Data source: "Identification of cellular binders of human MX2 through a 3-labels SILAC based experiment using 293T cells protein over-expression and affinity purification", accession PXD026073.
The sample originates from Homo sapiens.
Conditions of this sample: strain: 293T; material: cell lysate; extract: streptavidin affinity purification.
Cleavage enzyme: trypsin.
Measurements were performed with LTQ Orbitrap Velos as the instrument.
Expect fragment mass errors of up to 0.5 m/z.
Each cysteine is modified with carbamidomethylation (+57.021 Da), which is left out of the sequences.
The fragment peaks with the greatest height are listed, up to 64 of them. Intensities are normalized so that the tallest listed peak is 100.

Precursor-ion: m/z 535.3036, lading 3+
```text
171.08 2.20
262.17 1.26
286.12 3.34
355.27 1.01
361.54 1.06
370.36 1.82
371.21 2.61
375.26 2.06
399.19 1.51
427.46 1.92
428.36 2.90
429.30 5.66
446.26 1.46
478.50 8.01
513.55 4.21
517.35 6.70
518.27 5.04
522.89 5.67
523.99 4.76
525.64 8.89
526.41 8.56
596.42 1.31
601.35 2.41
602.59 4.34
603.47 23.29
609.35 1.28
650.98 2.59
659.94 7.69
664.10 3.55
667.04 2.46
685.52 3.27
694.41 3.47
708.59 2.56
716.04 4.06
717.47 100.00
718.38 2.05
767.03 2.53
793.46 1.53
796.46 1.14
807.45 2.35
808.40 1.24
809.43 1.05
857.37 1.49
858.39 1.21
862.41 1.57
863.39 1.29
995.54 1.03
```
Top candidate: AVDIPHM[Oxidation]DIEALK[Label:2H(4)]K[Label:2H(4)]
Estimated confidence: 90%
Mass error: -0.1 ppm
Explained intensity: 56%
Source protein: Large ribosomal subunit protein uL1 (RPL10A, P62906)
Position in protein: 79-92
Organism: Homo sapiens
Precursor neutral mass: 1602.889 Da
Annotation: 717.47 [y12++], 603.47 [y10++], 659.94 [y11++], 286.12 [b3], 371.21 [a4], 650.98 [y11-H2O++], 708.59 [y12-H2O++], 767.03 [y13++], 171.08 [b2]